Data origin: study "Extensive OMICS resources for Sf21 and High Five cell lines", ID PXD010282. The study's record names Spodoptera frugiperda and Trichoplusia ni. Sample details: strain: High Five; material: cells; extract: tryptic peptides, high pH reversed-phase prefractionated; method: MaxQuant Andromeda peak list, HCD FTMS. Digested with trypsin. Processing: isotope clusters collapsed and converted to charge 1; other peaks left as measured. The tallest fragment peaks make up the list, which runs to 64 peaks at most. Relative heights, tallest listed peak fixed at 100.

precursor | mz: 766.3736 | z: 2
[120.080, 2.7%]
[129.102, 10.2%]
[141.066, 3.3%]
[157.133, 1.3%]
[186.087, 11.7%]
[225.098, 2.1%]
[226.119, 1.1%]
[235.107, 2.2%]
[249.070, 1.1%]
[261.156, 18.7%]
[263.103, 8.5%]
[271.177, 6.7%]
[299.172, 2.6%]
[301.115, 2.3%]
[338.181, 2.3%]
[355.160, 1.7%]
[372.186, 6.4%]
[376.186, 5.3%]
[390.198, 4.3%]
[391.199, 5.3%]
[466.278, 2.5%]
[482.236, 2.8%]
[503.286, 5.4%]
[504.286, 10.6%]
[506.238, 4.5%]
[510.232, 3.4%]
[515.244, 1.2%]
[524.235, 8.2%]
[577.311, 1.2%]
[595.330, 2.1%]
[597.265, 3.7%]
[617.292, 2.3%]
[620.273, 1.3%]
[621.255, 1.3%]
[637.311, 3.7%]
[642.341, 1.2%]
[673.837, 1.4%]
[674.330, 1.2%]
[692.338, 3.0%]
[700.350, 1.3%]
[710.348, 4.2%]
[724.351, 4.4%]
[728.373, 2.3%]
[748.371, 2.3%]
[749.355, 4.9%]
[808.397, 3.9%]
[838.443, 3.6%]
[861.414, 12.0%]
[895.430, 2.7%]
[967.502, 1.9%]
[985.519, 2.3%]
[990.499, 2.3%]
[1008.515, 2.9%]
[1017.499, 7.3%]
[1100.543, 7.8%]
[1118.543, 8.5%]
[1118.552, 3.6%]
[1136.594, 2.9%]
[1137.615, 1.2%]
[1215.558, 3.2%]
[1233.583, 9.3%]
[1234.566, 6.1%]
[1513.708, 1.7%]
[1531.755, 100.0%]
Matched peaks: 249.070 y2 +DD, 524.235 y4 +KF, 637.311 y5 +I, 724.351 y6 +S, 861.414 y7 +H, 1017.499 y9 +GV, 1118.552 y10 +T, 1233.583 y11 +D, 617.292 y11^2, 673.837 y12^2 +I, 186.087 b3 +GGA, 299.172 b4 +I, 515.244 b6 +DT, 808.397 b9 +GVH, 895.430 b10 +S, 1008.515 b11 +I, 1136.594 b12 +K, 642.341 b13^2 +F, 1100.543 y10-H2O, 1215.558 y11-H2O, 700.350 y13-H2O^2, 990.499 b11-H2O, 271.177 a4, 338.181 int. HSI, 391.199 int. KFD, 466.278 int. HSIK, 504.286 int. IKFD, 120.080 immonium F
Peptide call: GGAIDTGVHSIKFDD
Chance of being right: 99%
PTMs: none; Precursor mass error: +0.8 ppm; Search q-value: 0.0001; Protein match: Nucleolar protein dao-5 isoform X2 (LOC113495465, A0A7E5VNX2); Observed mass: 1530.733 Da; Order not fixed by the main ion series: G1-A3, G7-V8